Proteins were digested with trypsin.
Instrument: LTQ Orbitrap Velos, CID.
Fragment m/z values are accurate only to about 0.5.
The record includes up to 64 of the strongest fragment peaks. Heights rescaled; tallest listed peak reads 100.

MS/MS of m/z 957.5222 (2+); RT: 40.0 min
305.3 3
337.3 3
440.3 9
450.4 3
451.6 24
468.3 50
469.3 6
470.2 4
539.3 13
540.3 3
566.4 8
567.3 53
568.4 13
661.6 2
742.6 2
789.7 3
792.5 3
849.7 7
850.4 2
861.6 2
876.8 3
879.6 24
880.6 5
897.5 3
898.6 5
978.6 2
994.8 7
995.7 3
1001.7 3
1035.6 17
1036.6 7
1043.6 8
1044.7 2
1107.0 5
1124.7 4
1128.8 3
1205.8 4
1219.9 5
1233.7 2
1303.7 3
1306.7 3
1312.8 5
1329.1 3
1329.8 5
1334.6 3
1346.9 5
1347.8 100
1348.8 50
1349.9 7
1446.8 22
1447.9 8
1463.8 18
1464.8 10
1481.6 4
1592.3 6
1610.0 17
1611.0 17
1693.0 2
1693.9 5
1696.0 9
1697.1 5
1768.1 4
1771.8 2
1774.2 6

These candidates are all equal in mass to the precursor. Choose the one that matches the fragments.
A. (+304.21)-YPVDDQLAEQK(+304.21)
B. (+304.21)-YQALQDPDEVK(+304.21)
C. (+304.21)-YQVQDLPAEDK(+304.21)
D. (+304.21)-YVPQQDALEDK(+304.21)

D

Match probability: 99%
Peak assignments:
y9: 1347.8
b2: 567.3
b1: 468.3
y1: 451.6
y5: 879.6
y10: 1446.8
b10: 1463.8
b6: 1035.6
b2 isotope: 568.4
a2: 539.3
b10 isotope: 1464.8
a1: 440.3
y10 isotope: 1447.9
y2: 566.4
b6 isotope: 1036.6
b1 isotope: 469.3
y5 isotope: 880.6
y9-H2O: 1329.8
b8: 1219.9
b4: 792.5
y8-NH3: 1233.7
y5-H2O: 861.6